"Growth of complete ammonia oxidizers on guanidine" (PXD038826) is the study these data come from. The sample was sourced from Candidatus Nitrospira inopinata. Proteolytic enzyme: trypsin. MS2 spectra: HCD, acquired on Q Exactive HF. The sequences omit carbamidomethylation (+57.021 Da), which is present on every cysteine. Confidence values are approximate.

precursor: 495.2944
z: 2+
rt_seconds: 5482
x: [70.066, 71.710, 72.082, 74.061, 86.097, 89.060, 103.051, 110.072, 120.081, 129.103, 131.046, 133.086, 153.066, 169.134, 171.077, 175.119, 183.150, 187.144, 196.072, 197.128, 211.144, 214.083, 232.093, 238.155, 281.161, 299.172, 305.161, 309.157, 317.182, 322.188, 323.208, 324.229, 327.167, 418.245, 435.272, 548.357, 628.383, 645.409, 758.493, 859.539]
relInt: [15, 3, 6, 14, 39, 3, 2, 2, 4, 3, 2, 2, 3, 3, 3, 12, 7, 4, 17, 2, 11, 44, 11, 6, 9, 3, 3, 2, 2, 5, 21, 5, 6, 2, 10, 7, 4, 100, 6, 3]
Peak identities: 70.066: immonium P | 74.061: immonium T | 86.097: immonium L/I | 103.051: a(1) | 120.081: immonium F | 131.046: b(1) | 175.119: y(1) | 183.150: LP-CO internal | 211.144: LP internal | 214.083: b(2)-H2O | 232.093: b(2) | 305.161: y(2)-NH3 | 317.182: a(3) | 322.188: y(2) | 323.208: y(5)^2 | 324.229: LPL internal | 327.167: b(3)-H2O | 418.245: y(3)-NH3 | 435.272: y(3) | 548.357: y(4) | 628.383: y(5)-NH3 | 645.409: y(5) | 758.493: y(6) | 859.539: y(7)
Candidate peptides:
  [Carbamyl]-STLPLLFR [0.90]
Modified residues: carbamylation on the N-terminus
Formula: C46H76N12O12
Intensity explained: 82%
Bonds covered: 7 of 7
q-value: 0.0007
Protein match: Uncharacterized protein (NITINOP_0283, A0A0S4KSH7)
Location: 2-9
Protein's organism: Candidatus Nitrospira
Order not shown by the fragments: none